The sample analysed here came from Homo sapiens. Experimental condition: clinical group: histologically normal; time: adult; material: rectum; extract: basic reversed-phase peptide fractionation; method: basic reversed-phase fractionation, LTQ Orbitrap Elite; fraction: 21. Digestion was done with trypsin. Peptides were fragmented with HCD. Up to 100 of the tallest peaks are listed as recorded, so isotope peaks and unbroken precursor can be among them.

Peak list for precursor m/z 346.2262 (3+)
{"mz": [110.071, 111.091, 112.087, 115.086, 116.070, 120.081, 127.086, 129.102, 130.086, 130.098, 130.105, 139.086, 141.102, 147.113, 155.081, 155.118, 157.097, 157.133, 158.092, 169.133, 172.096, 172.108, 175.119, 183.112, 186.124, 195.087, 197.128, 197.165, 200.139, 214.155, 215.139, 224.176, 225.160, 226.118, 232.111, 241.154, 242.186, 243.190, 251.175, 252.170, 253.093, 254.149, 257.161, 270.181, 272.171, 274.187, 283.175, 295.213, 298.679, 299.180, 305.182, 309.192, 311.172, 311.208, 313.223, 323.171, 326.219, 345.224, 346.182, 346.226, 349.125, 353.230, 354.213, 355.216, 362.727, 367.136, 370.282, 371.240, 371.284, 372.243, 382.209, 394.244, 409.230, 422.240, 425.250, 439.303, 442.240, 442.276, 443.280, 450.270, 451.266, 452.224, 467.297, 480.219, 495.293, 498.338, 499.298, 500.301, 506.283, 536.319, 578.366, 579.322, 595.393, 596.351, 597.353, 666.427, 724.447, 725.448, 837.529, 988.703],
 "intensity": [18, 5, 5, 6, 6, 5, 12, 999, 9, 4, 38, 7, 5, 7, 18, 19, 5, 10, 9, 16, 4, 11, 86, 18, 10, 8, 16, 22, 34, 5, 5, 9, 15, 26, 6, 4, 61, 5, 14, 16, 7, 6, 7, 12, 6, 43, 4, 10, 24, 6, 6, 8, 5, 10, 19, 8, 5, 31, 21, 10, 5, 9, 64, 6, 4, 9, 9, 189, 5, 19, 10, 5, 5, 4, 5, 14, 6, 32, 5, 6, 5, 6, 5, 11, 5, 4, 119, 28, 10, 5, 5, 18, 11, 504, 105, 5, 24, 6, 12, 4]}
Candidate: AKLKPGAPVR
Probability: 99%
Elemental formula: C47H85N15O11; Theoretical neutral mass: 1035.6553 Da; Error: +1.4 ppm; Intensity explained: 52%; Cleavages seen: 8 of 9; Protein match: Filamin-C (FLNC, Q14315); Protein positions: 260-269; Taxon: Homo sapiens; Measured neutral mass: 1035.657 Da; Order not fixed by the main ion series: A1-K2
Assigned peaks: 112.087 imm. R-NH3 | 127.086 int PG-CO | 155.081 int PG | 158.092 y1-NH3 | 169.133 int PV-CO | 175.119 y1 | 183.112 b2-NH3 | 186.124 y3(2+) | 197.128 int PV | 200.139 b2 | 226.118 int PGA | 242.186 int KL | 243.190 int KL+i | 257.161 y2-NH3 | 274.187 y2 | 283.175 int KPG | 295.213 b3-H2O | 298.679 y6(2+) | 299.180 y6(2+)+i | 313.223 b3 | 323.171 int PGAP | 346.226 p(3+) | 353.230 y3-H2O | 354.213 y3-NH3 | 355.216 y3-NH3+i | 362.727 y7(2+) | 370.282 int KLK | 371.240 y3 | 372.243 y3+i | 422.240 int PGAPV | 425.250 y4-NH3 | 442.276 y4 | 443.280 y4+i | 499.298 y5 | 500.301 y5+i | 578.366 b6-NH3 | 579.322 y6-NH3 | 595.393 b6 | 596.351 y6 | 597.353 y6+i | 666.427 b7 | 724.447 y7 | 725.448 y7+i | 837.529 y8